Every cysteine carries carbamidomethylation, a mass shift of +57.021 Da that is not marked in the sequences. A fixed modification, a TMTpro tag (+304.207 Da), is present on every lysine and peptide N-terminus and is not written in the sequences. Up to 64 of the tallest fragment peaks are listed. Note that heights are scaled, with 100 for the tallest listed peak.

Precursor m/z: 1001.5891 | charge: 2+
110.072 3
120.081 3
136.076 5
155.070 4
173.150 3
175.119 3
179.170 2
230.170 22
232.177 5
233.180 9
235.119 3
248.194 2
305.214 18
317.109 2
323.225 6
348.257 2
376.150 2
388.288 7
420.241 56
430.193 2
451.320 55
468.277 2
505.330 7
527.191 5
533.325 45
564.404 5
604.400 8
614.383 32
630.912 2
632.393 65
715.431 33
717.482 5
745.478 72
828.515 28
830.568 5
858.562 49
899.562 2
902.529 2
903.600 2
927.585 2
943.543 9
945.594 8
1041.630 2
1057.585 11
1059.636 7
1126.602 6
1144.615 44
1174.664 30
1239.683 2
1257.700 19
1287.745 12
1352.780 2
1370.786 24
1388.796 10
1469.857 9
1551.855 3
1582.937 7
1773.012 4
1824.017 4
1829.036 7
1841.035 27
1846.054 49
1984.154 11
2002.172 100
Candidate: DIVLISNDITYK
ID confidence: 0.99
Modifications: only the fixed ones
Elemental formula: C79[13C]14H154N16[15N]4O27
Theoretical neutral mass: 2001.1643 Da
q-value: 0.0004
Species: Python bivittatus
Neutral mass: 2001.164 Da
Order taken from the database: none
Fragment assignments: Imm-Y at 136.08; cleaved tag at 305.21; int(SND) at 317.11; b1 at 420.24; int(ISND) at 430.19; y1 at 451.32; a2 at 505.33; b2 at 533.33; a3 at 604.40; y2 at 614.38; b3 at 632.39; y3 at 715.43; a4 at 717.48; b4 at 745.48; y4 at 828.52; a5 at 830.57; b5 at 858.56; b6-H2O at 927.59; y5 at 943.54; b6 at 945.59; b7-H2O at 1041.63; y6 at 1057.59; b7 at 1059.64; y7-H2O at 1126.60; y7 at 1144.62; b8 at 1174.66; y8-H2O at 1239.68; y8 at 1257.70; b9 at 1287.75; y9-H2O at 1352.78; y9 at 1370.79; b10 at 1388.80; y10 at 1469.86; b11 at 1551.86; y11 at 1582.94; p at 2002.17

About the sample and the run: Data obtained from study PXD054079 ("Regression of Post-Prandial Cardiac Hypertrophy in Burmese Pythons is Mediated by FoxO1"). The sample was taken from Python bivittatus. Recorded for this sample: material: heart ventricle tissue; mixed: pooled feeding timepoints (TMT multiplex). The protease used was trypsin. The instrument used was Q Exactive HF-X. These are deconvoluted peaks, so an ion of higher charge, the precursor included, can appear at its 1+ m/z.